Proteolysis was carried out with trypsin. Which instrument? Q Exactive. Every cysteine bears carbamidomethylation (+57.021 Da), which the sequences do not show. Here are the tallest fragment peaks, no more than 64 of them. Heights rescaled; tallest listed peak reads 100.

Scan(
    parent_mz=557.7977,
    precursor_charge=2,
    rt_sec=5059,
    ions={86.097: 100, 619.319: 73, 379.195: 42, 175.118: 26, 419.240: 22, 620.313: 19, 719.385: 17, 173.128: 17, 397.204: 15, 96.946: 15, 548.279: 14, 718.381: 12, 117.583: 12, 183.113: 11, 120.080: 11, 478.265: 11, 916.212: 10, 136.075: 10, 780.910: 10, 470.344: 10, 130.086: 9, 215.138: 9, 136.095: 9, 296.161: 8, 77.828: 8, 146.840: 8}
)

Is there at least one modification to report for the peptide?
Yes - cyclisation to pyroglutamate on the N-terminus.

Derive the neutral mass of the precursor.
The calculation (m/z − 1.00728) × 2 returns 1113.581 Da.

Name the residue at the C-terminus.
R, arginine.

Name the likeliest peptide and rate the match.
#1 (-17.03)-QALTVAEIMR | confident

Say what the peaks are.
- imm. L/I, 86.097
- y1, 175.118
- internal LT, 215.138
- b3, 296.161
- b4-18, 379.195
- b4, 397.204
- y3, 419.240
- b5-18, 478.265
- y4, 548.279
- y5, 619.319
- y6, 718.381